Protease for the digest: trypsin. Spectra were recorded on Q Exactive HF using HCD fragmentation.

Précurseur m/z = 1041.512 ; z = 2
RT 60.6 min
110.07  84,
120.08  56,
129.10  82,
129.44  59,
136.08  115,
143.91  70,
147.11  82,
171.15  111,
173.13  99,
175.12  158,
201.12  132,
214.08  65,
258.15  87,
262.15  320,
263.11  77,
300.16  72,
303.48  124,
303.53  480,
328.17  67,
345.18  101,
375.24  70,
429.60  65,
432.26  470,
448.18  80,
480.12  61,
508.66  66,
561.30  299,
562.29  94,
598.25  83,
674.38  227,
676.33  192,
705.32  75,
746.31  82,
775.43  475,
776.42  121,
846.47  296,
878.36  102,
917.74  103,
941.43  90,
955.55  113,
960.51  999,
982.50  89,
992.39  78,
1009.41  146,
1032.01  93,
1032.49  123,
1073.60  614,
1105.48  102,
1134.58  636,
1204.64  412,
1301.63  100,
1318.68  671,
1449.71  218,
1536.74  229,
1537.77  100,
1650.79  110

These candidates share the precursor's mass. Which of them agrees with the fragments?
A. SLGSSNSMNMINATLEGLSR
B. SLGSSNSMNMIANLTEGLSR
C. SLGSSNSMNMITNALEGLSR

A

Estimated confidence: 0.90
Fragment matches:
ion	m/z
a2	173.13
y1	175.12
b2	201.12
b3	258.15
y2	262.15
int. LEG	300.16
b4	345.18
y3	375.24
y4	432.26
y5	561.30
y6	674.38
b8-H2O	746.31
y7	775.43
y8	846.47
b9	878.36
y18++	941.43
y9	960.51
b10-NH3	992.39
b10	1009.41
precursor-H2O++	1032.49
y10	1073.60
b11-NH3	1105.48
y11	1204.64
y12-NH3	1301.63
y12	1318.68
y13	1449.71
y14	1536.74
y15	1650.79